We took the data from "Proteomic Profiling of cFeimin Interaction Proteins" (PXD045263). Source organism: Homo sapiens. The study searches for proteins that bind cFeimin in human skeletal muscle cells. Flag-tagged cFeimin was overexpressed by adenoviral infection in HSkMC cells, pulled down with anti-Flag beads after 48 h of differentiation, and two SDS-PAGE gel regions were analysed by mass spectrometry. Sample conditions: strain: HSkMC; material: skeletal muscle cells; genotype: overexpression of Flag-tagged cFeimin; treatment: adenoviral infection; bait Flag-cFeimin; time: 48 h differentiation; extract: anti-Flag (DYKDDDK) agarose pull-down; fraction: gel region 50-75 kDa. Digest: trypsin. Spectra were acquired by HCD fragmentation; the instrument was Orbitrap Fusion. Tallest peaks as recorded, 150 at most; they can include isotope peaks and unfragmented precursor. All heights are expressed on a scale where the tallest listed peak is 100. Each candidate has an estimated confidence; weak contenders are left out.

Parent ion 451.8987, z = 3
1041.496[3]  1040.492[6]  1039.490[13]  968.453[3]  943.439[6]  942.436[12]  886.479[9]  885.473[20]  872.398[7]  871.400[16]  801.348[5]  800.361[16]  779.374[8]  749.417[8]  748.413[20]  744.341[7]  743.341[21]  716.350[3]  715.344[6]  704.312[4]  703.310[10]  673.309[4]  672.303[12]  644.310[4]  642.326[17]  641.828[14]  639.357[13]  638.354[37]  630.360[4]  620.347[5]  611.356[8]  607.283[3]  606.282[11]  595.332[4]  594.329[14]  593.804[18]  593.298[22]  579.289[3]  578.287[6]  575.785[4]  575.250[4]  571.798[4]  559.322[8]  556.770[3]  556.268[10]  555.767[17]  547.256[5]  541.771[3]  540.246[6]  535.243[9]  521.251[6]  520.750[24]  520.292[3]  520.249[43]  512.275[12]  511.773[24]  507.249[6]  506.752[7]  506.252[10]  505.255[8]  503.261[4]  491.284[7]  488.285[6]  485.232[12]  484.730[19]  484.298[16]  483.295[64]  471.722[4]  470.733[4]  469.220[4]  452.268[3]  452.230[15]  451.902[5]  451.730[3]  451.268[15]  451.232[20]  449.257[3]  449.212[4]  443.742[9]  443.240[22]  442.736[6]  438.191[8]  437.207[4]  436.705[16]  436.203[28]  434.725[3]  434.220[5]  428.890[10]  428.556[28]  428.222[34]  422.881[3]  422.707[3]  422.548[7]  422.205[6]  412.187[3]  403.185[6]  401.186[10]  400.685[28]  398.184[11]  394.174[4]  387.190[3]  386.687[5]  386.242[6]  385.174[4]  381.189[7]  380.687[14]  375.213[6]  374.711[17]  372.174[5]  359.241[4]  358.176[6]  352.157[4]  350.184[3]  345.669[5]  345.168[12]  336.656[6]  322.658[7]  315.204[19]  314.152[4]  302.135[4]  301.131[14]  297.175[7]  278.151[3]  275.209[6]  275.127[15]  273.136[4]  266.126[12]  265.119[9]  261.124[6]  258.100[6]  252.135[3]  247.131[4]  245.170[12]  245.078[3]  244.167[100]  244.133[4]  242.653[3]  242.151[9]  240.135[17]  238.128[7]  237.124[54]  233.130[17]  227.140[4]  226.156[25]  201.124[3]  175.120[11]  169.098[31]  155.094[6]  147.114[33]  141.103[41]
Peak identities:
147.114	y1 +K
244.167	y2 +P
315.204	y3 +A
386.242	y4 +A
483.295	y5 +P
242.151	y5²⁺
611.356	y6 +Q
748.413	y7 +H
374.711	y7²⁺
885.473	y8 +H
443.240	y8²⁺
511.773	y9²⁺ +H
593.298	y10²⁺ +Y
641.828	y11²⁺ +P
428.222	y11³⁺
169.098	b2 +AP
469.220	b4 +YH
606.282	b5 +H
743.341	b6 +H
372.174	b6²⁺
871.400	b7 +Q
436.203	b7²⁺
968.453	b8 +P
484.730	b8²⁺
1039.490	b9 +A
520.249	b9²⁺
555.767	b10²⁺ +A
226.156	y2-H2O
227.140	y2-NH3
594.329	y6-NH3
503.261	y9-NH3²⁺
314.152	b3-H2O
547.256	b10-NH3²⁺
141.103	a2
578.287	a5
715.344	a6
451.902	prec³⁺
233.130	int(PY-CO)
240.135	int(PAA)
247.131	int(HH-CO)
261.124	int(PY)
266.126	int(HQ)
273.136	int(YH-CO)
275.127	int(HH)
301.131	int(YH)
398.184	int(PYH)
403.185	int(HHQ)
412.187	int(HHH)
434.220	int(HQPA)
438.191	int(YHH)
535.243	int(PYHH)
540.246	int(HHHQ)
575.250	int(YHHH)
672.303	int(PYHHH)
800.361	int(PYHHHQ)
242.653	y5²⁺ M+1
245.170	y2 M+1
302.135	int(YH) M+1
375.213	y7²⁺ M+1
428.556	y11³⁺ M+1
428.890	y11³⁺ M+2
436.705	b7²⁺ M+1
437.207	b7²⁺ M+2
443.742	y8²⁺ M+1
484.298	y5 M+1
485.232	b8²⁺ M+1
512.275	y9²⁺ M+1
520.750	b9²⁺ M+1
521.251	b9²⁺ M+2
556.268	b10²⁺ M+1
556.770	b10²⁺ M+2
579.289	a5 M+1
593.804	y10²⁺ M+1
595.332	y6-NH3 M+1
607.283	b5 M+1
642.326	y11²⁺ M+1
673.309	int(PYHHH) M+1
716.350	a6 M+1
744.341	b6 M+1
749.417	y7 M+1
872.398	b7 M+1
886.479	y8 M+1
1040.492	b9 M+1
1041.496	b9 M+2
Likeliest peptide: APYHHHQPAAPK
Reliability: very strong
Alternative assignments: none close
Calculated mass: 1352.6738 Da | Precursor mass error: +0.3 ppm | Explained intensity: 69% | Backbone bonds with an ion: 11 of 11 | Species: Homo sapiens | Residues the ladder does not order: none